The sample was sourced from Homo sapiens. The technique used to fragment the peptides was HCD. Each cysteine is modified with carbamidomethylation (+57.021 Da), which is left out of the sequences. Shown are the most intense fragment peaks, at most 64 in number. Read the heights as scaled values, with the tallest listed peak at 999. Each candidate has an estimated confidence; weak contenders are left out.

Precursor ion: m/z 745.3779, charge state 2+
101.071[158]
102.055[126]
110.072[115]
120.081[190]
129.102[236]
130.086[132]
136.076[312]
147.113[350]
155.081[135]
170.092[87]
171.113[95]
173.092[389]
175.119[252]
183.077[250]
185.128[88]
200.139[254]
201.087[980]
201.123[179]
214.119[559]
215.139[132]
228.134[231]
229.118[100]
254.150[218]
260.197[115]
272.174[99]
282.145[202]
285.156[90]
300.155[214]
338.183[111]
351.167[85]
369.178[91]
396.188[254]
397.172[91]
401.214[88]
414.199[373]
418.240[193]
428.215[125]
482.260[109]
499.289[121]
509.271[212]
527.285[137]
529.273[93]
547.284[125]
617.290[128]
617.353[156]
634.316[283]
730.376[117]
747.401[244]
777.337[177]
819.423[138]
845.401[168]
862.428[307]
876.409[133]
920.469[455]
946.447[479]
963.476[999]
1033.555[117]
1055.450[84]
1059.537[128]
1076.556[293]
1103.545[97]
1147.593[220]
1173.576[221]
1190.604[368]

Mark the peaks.
147.113	y1 +K
418.240	y3 +N[+0.9840]R
547.284	y4 +E
634.316	y5 +S
747.401	y6 +L
862.428	y7 +D
963.476	y8 +T
1076.556	y9 +I
1190.604	y10 +N
201.087	b2 +EA
300.155	b3 +V
414.199	b4 +N
527.285	b5 +I
129.102	y1-H2O
130.086	y1-NH3
401.214	y3-NH3
529.273	y4-H2O
617.290	y5-NH3
730.376	y6-NH3
845.401	y7-NH3
946.447	y8-NH3
1059.537	y9-NH3
1173.576	y10-NH3
183.077	b2-H2O
282.145	b3-H2O
396.188	b4-H2O
397.172	b4-NH3
509.271	b5-H2O
102.055	a1
173.092	a2
499.289	a5
171.113	int(AV)
200.139	int(NI-CO)
201.123	int(LS)
214.119	int(VN)
215.139	int(IT)
228.134	int(NI)
229.118	int(DL)
285.156	int(AVN)

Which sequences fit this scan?
EAVNITDLSEN[+0.9840]RK 0.98